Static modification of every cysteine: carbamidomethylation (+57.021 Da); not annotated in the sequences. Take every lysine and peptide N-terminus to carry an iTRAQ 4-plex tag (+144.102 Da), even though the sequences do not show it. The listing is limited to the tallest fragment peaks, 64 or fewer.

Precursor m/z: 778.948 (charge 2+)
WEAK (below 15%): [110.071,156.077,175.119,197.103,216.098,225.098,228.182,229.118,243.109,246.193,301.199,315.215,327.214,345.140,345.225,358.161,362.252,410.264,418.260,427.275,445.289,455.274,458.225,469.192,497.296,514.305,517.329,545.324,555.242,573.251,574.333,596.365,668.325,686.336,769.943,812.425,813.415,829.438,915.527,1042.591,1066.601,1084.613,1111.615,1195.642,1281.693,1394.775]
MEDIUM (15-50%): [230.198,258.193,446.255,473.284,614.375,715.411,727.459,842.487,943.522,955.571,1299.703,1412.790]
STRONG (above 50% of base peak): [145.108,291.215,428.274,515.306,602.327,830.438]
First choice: LSQELDLVSHK - firm, 99%
Modified residues: only the fixed ones
Monoisotopic mass: 1555.8813 Da
Intensity explained: 86%
Protein match: Nucleobindin-2 (Nucb2, P81117)
Position in protein: 88-98
Interpreted peaks: y1 291.22, y2 428.27, y3 515.31, y4 614.38, y5 727.46, y6 842.49, y7 955.57, y8 1084.61, y10 1299.70, b1 258.19, b2 345.23, b3 473.28, b4 602.33, b5 715.41, b6 830.44, b7 943.52, b8 1042.59, y2-18 410.26, y3-18 497.30, y4-18 596.37, y8-18 1066.60, y9-17 1195.64, y10-18 1281.69, b2-18 327.21, b3-18 455.27, b6-18 812.43, b6-17 813.42, b9-18 1111.62, a1 230.20, a3 445.29, a4 574.33, a7 915.53, precursor-18^2+ 769.94, int. SH-28 197.10, int. SQ 216.10, int. SH 225.10, int. LD 229.12, int. SQE 345.14, int. ELD 358.16, int. SQEL 458.23, imm. H 110.07, whole tag 145.11

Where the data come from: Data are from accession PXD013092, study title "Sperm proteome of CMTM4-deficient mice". The sample comes from Mus musculus. Sample details: material: sperm; itraq mix: Cmtm4 knockout and wild type. Cleavage enzyme: trypsin. The mass spectrometer was Q Exactive.